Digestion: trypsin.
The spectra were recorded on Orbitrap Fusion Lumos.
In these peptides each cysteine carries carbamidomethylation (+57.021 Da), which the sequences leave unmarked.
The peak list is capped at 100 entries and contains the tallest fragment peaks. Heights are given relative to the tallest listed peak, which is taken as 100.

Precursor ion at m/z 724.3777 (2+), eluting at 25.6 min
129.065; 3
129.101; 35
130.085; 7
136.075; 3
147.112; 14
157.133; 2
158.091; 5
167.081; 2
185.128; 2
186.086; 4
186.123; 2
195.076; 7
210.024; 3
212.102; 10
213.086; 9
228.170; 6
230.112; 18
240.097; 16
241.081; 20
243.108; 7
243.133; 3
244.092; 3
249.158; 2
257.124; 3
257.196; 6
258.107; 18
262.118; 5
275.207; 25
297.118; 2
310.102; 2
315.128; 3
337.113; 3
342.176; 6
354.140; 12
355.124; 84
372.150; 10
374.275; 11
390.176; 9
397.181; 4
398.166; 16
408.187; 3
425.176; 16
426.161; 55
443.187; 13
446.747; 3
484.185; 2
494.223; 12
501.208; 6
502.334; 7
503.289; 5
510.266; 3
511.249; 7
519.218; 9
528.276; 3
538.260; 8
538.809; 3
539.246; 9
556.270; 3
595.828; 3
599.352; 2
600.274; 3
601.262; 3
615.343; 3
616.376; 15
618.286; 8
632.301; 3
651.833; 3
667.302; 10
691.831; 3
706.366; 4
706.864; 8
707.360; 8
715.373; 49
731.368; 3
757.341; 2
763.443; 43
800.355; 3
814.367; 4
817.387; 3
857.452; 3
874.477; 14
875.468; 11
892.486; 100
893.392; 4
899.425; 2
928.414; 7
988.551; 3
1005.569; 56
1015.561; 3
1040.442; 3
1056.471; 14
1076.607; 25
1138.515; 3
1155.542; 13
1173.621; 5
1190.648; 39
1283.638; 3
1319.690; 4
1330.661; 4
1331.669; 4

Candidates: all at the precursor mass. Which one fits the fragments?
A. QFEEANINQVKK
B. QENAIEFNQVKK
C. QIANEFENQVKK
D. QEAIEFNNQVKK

Answer: B
Matched b and y ions per candidate: 6 for A, 19 for B, 9 for C and 9 for D.

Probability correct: 0.99
Fragment ions:
m/z 147.112: y1 +K
m/z 275.207: y2 +K
m/z 374.275: y3 +V
m/z 502.334: y4 +Q
m/z 616.376: y5 +N
m/z 763.443: y6 +F
m/z 892.486: y7 +E
m/z 446.747: y7++
m/z 1005.569: y8 +I
m/z 503.289: y8++
m/z 1076.607: y9 +A
m/z 538.809: y9++
m/z 1190.648: y10 +N
m/z 595.828: y10++
m/z 1319.690: y11 +E
m/z 258.107: b2 +QE
m/z 372.150: b3 +N
m/z 443.187: b4 +A
m/z 556.270: b5 +I
m/z 129.101: y1-H2O
m/z 130.085: y1-NH3
m/z 257.196: y2-H2O
m/z 599.352: y5-NH3
m/z 874.477: y7-H2O
m/z 875.468: y7-NH3
m/z 988.551: y8-NH3
m/z 1173.621: y10-NH3
m/z 651.833: y11-NH3++
m/z 240.097: b2-H2O
m/z 241.081: b2-NH3
m/z 354.140: b3-H2O
m/z 355.124: b3-NH3
m/z 425.176: b4-H2O
m/z 426.161: b4-NH3
m/z 538.260: b5-H2O
m/z 539.246: b5-NH3
m/z 667.302: b6-H2O
m/z 814.367: b7-H2O
m/z 928.414: b8-H2O
m/z 1056.471: b9-H2O
m/z 1155.542: b10-H2O
m/z 1283.638: b11-H2O
m/z 230.112: a2
m/z 528.276: a5
m/z 715.373: p-H2O++
m/z 157.133: AI-CO internal
m/z 158.091: NA-CO internal
m/z 185.128: AI internal
m/z 186.086: NA internal
m/z 228.170: VK internal
m/z 243.108: NQ internal
m/z 243.133: IE internal
m/z 244.092: EN internal
m/z 262.118: FN internal
m/z 297.118: ENA-H2O internal
m/z 315.128: ENA internal
m/z 342.176: NQV internal
m/z 390.176: FNQ internal
m/z 519.218: EFNQ internal